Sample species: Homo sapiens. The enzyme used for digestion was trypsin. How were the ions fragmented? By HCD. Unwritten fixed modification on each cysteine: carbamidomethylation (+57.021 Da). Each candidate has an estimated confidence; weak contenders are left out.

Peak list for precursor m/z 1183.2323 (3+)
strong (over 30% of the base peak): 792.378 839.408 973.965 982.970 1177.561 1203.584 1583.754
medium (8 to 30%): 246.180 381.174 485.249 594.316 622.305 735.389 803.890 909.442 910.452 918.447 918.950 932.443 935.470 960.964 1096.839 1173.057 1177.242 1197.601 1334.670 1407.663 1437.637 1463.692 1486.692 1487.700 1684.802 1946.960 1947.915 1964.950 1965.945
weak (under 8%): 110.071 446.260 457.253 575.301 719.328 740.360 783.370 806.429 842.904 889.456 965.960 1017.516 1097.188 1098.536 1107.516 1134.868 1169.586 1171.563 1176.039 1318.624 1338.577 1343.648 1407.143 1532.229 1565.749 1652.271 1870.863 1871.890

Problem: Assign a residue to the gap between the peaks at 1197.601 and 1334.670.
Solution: Delta = 137.069; match: histidine (H) (residue mass 137.059).

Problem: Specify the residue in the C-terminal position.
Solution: It is lysine (K).

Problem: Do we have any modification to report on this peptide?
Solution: No reportable modification.

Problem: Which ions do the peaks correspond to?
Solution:
  792.378 y16 2+
  1583.754 y16
  973.965 b17-H2O 2+
  982.970 b17 2+
  839.408 b15 2+
  1177.561 p-NH3 3+
  1203.584 y12
  932.443 b16 2+
  1197.601 b10
  622.305 b5
  803.890 b14 2+
  1684.802 y17
  735.389 b6
  1487.700 y15 iso1
  1947.915 b17-NH3
  1965.945 b17 iso1
  1463.692 y28 2+
  381.174 internal PPAD
  935.470 b8
  1173.057 b21 2+
  1486.692 y15
  485.249 b4
  1177.242 p-H2O 3+
  246.180 y2
  1964.950 b17
  1334.670 b11
  594.316 a5
  1532.229 y29 2+
  1017.516 y10
  783.370 y16-H2O 2+
  842.904 y17 2+
  1098.536 b9
  446.260 y4
  1407.143 y27 2+
  1565.749 y16-H2O
  457.253 a4
  575.301 y5
  1318.624 y13
  889.456 y8
  110.071 immonium H
  1107.516 y22 2+
  806.429 b7
  1870.863 y18
  1176.039 y23 2+

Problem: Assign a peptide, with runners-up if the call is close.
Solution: FLSHHLAEYVHGSQAWTPPADGEGAGKEEAEVK [almost certain]